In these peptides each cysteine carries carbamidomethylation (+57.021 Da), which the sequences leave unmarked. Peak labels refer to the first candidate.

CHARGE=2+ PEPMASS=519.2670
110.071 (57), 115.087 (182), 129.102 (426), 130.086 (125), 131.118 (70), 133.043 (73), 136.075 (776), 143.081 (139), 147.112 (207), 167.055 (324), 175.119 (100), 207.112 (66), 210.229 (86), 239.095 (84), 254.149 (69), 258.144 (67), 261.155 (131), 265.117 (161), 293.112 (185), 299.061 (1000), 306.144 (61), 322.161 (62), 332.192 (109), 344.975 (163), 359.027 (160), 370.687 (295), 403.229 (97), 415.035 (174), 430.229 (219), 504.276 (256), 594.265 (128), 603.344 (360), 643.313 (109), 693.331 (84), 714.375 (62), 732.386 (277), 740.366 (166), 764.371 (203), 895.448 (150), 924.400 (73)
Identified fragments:
115.09 a2+
129.10 y1-H2O+
130.09 y1-NH3+
136.08 Imm-Y
143.08 b2+
147.11 y1+
261.16 y2+
306.14 b3+
332.19 y3+
403.23 y4+
504.28 y5+
603.34 y6+
714.38 y7-H2O+
732.39 y7+
895.45 y8+
Interpretation: AAYEVTAANK
Confidence: 0.99
Modified residues: none
Molecular formula: C45H72N12O16
Share of listed intensity explained: 45%
Bonds covered: 8 of 9
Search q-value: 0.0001
Observed mass: 1036.519 Da

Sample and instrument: Species sampled: Actinia fragacea. The proteins were cleaved with trypsin. Data acquired on Q Exactive HF.